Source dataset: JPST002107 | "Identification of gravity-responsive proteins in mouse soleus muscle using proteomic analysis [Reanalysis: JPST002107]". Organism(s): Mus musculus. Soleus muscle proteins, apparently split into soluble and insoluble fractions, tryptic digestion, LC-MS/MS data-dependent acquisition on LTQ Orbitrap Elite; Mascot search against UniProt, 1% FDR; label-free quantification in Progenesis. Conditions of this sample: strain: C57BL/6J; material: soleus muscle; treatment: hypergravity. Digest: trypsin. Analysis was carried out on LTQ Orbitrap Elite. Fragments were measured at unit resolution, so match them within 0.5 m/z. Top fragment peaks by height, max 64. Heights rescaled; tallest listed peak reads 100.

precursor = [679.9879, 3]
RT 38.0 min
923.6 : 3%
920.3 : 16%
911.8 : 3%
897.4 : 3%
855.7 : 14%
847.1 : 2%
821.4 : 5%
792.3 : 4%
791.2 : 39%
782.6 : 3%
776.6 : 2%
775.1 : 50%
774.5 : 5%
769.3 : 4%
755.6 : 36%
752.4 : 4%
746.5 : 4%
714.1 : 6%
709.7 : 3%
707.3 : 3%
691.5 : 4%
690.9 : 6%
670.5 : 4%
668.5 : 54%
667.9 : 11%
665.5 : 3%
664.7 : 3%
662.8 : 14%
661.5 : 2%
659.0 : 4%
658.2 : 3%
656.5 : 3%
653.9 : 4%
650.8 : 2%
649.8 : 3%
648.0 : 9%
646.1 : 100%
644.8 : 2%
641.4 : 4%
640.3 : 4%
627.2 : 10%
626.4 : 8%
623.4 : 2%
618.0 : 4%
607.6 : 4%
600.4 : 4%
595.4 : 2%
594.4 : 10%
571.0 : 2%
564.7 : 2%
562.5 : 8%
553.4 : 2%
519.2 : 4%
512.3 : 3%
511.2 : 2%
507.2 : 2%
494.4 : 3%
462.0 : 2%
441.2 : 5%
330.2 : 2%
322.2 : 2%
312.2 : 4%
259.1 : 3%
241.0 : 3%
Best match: QAEEAEEQSNTNLSK(cam)FR
Probability correct: 0.90
Mods: carbamidomethylation on K15 | Elemental formula: C83H132N26O34 | Precursor error: +1.0 ppm | Bonds covered: 11 of 16 | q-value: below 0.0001 | Protein: Myosin-2 (Myh2, G3UW82) | Residues: 1888-1904 | Taxon: Mus musculus | Measured neutral mass: 2036.942 Da
What each peak is: 322.2 (y2), 507.2 (y3), 594.4 (y4), 595.4 (y4 isotope), 626.4 (y10++), 640.3 (b6-H2O), 658.2 (b6), 690.9 (y11++), 707.3 (y5), 755.6 (y12++), 769.3 (b7-H2O), 791.2 (y13++), 821.4 (y6), 855.7 (y14++), 920.3 (y15++)